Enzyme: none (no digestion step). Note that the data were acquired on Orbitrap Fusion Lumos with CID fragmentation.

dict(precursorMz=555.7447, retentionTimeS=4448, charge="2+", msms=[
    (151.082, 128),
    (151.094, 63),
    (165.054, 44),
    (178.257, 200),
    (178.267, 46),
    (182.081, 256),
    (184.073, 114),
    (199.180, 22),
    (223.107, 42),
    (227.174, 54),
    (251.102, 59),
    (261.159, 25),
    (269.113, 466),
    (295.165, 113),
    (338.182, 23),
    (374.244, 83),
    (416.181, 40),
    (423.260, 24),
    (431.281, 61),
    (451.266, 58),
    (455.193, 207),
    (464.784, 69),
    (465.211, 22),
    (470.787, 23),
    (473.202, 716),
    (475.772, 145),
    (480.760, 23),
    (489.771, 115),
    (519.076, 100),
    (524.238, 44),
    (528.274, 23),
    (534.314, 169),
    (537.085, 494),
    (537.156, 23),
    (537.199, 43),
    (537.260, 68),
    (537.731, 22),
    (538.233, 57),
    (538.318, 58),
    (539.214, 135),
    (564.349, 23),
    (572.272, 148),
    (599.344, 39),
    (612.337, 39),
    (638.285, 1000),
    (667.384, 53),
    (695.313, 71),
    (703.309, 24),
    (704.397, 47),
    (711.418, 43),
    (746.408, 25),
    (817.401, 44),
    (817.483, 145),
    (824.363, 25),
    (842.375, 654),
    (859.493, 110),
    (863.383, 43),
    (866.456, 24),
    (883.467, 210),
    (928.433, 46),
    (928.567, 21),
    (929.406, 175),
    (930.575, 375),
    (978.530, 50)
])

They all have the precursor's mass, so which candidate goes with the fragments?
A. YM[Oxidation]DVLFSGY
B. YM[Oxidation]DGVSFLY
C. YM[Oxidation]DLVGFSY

Final answer: C, YM[Oxidation]DLVGFSY. Count the b and y ions that match: 4 for A, 3 for B and 10 for C.

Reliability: confident
Fragment ions: y(1) (182.081), y(2)-H2O (251.102), y(2) (269.113), y(3) (416.181), y(4)-H2O (455.193), y(4) (473.202), b(4) (539.214), y(5) (572.272), b(5) (638.285), b(6) (695.313), b(7)-H2O (824.363), b(7) (842.375), b(8) (929.406)